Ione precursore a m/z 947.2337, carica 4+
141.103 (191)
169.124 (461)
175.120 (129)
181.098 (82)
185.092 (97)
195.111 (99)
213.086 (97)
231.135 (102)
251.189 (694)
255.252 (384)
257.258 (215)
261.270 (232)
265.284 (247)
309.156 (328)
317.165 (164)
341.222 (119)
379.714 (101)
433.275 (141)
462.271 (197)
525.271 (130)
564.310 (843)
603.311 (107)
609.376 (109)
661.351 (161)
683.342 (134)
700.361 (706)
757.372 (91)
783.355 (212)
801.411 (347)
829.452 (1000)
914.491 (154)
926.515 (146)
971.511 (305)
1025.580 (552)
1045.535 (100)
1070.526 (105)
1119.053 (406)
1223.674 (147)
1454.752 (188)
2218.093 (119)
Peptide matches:
  (tmtpro)-GAMPPAPVPTGTPAPPGPATMMPDGTLGLTPPTTER (90%)
Calculated monoisotopic mass: 3784.9163 Da
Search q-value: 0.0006
From protein: Non-POU domain-containing octamer-binding protein (Nono, A0A8C2L8F1)
Location: 400-435
Organism: Cricetulus griseus
Residues whose order the peaks leave open: G1-A2, P4-A6, P9-T10, G11-A14, P16-M22, P23-L27, P32-E35
Annotation: y1 = 175.120 | PD-CO internal = 185.092 | PP internal = 195.111 | PD internal = 213.086 | b2 = 433.275 | PPAPV internal = 462.271 | PTGTPA internal = 525.271 | b3 = 564.310 | y5 = 603.311 | y6-NH3 = 683.342 | y6 = 700.361 | y7 = 801.411 | b6 = 829.452 | y8 = 914.491 | b7 = 926.515 | y9 = 971.511 | b8 = 1025.580 | y21²⁺ = 1070.526 | y22²⁺ = 1119.053 | b10 = 1223.674 | y14 = 1454.752

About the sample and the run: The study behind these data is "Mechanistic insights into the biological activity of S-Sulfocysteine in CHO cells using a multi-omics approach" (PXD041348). The sample material stems from Cricetulus griseus. Protein cleavage by trypsin. The peptides were measured on timsTOF Pro.